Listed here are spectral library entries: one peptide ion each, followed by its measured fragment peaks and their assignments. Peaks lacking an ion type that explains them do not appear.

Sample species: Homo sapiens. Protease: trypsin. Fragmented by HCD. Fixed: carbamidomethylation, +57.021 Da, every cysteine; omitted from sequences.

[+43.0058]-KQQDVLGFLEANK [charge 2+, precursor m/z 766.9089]
mz[101.071]=191 (imm(Q))
mz[120.081]=584 (imm(F))
mz[129.102]=698 (y1-H2O)
mz[144.113]=202 (a1)
mz[147.113]=246 (y1)
mz[172.108]=782 (b1)
mz[243.134]=184 (int(LE))
mz[244.093]=224 (int(QD))
mz[244.129]=168 (y2-NH3)
mz[261.156]=495 (y2)
mz[283.140]=1000 (b2-NH3)
mz[300.167]=237 (b2)
mz[318.181]=281 (int(LGF))
mz[332.193]=581 (y3)
mz[343.161]=242 (int(QDV))
mz[411.199]=154 (b3-NH3)
mz[443.225]=128 (y4-H2O)
mz[447.223]=150 (int(GFLE))
mz[461.236]=409 (y4)
mz[526.226]=194 (b4-NH3)
mz[574.320]=347 (y5)
mz[721.389]=166 (y6)
mz[778.411]=756 (y7)
mz[891.495]=521 (y8)
mz[990.564]=186 (y9)
mz[1105.590]=175 (y10)
mz[1233.649]=117 (y11)
Reliability: high